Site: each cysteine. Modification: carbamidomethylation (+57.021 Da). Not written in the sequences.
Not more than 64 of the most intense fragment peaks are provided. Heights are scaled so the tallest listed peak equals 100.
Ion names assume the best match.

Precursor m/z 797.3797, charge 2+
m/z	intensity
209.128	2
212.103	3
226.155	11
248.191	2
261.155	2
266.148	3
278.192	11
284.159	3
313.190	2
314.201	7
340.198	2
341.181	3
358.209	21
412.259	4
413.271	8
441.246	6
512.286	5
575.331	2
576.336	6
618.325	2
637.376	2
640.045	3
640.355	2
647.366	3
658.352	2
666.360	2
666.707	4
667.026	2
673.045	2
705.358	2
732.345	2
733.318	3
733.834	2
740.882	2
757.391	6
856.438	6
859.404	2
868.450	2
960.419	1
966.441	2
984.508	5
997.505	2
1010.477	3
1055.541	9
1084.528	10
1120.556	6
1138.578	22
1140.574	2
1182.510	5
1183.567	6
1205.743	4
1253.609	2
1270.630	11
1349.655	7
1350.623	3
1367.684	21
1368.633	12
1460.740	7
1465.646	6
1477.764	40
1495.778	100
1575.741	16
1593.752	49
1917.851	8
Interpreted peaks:
261.155: y2 +NK
358.209: y3 +P
966.441: y8
1182.510: y10 +SE
1465.646: y13 +PSV
733.318: y13++
226.155: b2 +KP
313.190: b3 +S
412.259: b4 +V
856.438: b8
984.508: b9 +Q
1055.541: b10 +A
340.198: y3-H2O
341.181: y3-NH3
441.246: y4-H3PO4
512.286: y5-H3PO4
868.450: y8-H3PO4
997.505: y9-H3PO4
1084.528: y10-H3PO4
1270.630: y12-H3PO4
1367.684: y13-H3PO4
209.128: b2-NH3
1138.578: b11-H3PO4
618.325: b12-H3PO4++
1349.655: b13-H3PO4
1593.752: precursor
266.148: int(PSV-H2O)
284.159: int(PSV)
Leading candidate: KPSVSEEVQAT[Phospho]PNK (confidence 99%)
Theoretical neutral mass: 1592.7447 Da
Matched intensity: 44%
Bond coverage: 10 of 13
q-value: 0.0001
From protein: G patch domain-containing protein 8 (GPATCH8, Q9UKJ3)
Taxon: Homo sapiens
Measured neutral mass: 1592.745 Da
Stretches of unproven order: S5-E6, E7-V8, N13-K14

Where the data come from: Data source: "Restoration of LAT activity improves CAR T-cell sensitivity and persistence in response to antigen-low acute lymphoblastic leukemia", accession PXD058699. Material from Homo sapiens was analysed. Digested with trypsin. The experiment used Q Exactive HF-X as its mass spectrometer. Where isotope peaks gave a fragment's charge, it was converted to its singly charged m/z.